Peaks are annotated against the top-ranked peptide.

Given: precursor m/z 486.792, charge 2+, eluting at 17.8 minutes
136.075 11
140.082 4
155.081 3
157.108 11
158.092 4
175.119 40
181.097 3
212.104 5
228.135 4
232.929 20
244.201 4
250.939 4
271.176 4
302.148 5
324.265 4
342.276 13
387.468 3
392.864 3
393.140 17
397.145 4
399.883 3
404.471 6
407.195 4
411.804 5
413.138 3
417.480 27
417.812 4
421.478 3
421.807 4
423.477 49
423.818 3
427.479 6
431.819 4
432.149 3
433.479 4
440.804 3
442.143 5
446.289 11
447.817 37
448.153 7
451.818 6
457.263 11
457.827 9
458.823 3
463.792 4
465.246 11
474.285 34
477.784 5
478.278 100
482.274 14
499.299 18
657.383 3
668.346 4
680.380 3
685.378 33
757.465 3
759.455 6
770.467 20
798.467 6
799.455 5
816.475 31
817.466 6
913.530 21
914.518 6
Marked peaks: 175.12 [y1] | 499.30 [y4] | 759.46 [y6] | 816.48 [y7] | 474.29 [b4] | 685.38 [b6] | 798.47 [b7] | 157.11 [y1-H2O] | 158.09 [y1-NH3] | 271.18 [y2-NH3] | 482.27 [y4-NH3] | 799.46 [y7-NH3] | 457.26 [b4-NH3] | 668.35 [b6-NH3] | 446.29 [a4] | 657.38 [a6] | 770.47 [a7] | 477.78 [precursor-H2O(2+)] | 478.28 [precursor-NH3(2+)] | 212.10 [internal-PN] | 228.14 [internal-NI]
Proposed peptides:
1. RGFIPNIR, probability 99%
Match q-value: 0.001
Measured neutral mass: 971.569 Da

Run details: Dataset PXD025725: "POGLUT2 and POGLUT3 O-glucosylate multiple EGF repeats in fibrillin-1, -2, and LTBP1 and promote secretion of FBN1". Organism: Homo sapiens. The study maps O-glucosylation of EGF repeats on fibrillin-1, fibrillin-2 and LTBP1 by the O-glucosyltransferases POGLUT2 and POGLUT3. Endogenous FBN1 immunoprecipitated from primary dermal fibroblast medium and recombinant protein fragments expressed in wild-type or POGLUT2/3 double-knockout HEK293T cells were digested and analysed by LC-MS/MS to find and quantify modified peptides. Recorded for this sample: strain: HEK293T; material: recombinant protein purified from conditioned medium; genotype: POGLUT2 and POGLUT3 double knockout; protein: FBN1 N-terminal fragment. Protease: trypsin. MS2 spectra: HCD, acquired on Q Exactive.